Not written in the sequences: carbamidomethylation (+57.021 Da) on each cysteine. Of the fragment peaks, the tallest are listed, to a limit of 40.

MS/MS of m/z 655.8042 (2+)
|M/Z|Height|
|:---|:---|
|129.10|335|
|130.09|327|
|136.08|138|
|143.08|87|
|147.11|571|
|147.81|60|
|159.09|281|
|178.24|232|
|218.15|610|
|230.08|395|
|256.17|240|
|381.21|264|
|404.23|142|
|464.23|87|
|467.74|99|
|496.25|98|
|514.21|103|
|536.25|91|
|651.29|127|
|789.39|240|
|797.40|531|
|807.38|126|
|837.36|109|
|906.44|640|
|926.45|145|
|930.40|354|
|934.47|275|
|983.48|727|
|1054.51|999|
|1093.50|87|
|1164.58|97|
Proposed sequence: DNFHTTVDYAK - almost certain
Modified residues: none
Calculated monoisotopic mass: 1309.5939 Da
Precursor error: -0.0 ppm
Backbone bonds with an ion: 7 of 10
Protein match: Putative hydroxypyruvate isomerase (LOC113499205, A0A7E5W410)
Location: 85-95
Taxon: Trichoplusia ni
Residues the ladder does not order: D1-N2, T5-V7
Peak identities: y2 (218.15); y1 (147.11); y7 (797.40); b2 (230.08); b8 (930.40); y1-H2O (129.10); y1-NH3 (130.09); y8 (934.47); y3 (381.21); imm Y (136.08); b4 (514.21); y8^2 (467.74); y4 (496.25)

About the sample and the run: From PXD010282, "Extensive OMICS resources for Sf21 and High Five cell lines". Species listed for the study: Spodoptera frugiperda and Trichoplusia ni. The sample: strain: High Five; material: cells; extract: tryptic peptides, high pH reversed-phase prefractionated; method: MaxQuant Andromeda peak list, HCD FTMS. Protease used: trypsin. Charge deconvolution was applied to those fragments whose charge was readable.